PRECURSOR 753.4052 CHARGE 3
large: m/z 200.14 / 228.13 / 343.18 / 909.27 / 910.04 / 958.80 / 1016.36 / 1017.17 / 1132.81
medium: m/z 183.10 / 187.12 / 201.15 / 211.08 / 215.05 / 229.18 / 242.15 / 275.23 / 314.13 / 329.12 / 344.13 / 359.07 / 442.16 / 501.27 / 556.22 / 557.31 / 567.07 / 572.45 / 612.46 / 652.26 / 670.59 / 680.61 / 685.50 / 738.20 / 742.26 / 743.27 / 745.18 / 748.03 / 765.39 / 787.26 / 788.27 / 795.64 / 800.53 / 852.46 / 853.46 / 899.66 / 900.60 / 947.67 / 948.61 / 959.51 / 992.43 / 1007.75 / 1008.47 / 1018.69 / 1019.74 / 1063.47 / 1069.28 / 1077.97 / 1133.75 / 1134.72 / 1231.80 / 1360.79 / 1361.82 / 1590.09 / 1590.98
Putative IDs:
1. NLDVNLDNEVNAFDLAILKK - near certain
Mods: none
Molecular formula: C100H164N26O33
Precursor mass error: -0.7 ppm
Share of listed intensity explained: 60%
Cleavages seen: 16 of 19
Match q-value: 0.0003
Organism: Ruminiclostridium cellulolyticum
Neutral mass: 2257.194 Da
Ion assignments:
| m/z | ion |
|---|---|
| 200.14 | a2 |
| 211.08 | b2-NH3 |
| 228.13 | b2 |
| 275.23 | y2 |
| 343.18 | b3 |
| 442.16 | b4 |
| 501.27 | y4 |
| 556.22 | b5 |
| 567.07 | y10++ |
| 572.45 | y5 |
| 652.26 | b6-NH3 |
| 685.50 | y6 |
| 738.20 | y13++ |
| 795.64 | y14++ |
| 800.53 | y7 |
| 852.46 | y15++ |
| 909.27 | y16++ |
| 947.67 | y8 |
| 948.61 | y8 13C |
| 958.80 | y17++ |
| 992.43 | b18++ |
| 1016.36 | y18++ |
| 1018.69 | y9 |
| 1132.81 | y10 |
| 1133.75 | y10 13C |
| 1231.80 | y11 |
| 1360.79 | y12 |

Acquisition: Conditions of this sample: organism: Ruminiclostridium cellulolyticum + Desulfovibrio vulgaris + Methanospirillum hungatei + Methanosaeta concilii; strain: H10 + Hildenborough + JF-1 + GP6; material: cells (quad-culture cell pellet); medium: modified VM medium with 10 g/L cellulose. The proteins had been digested by trypsin. Instrument = LTQ Orbitrap Elite; fragmentation = HCD. The fragment scans are low resolution (about ±0.5 m/z).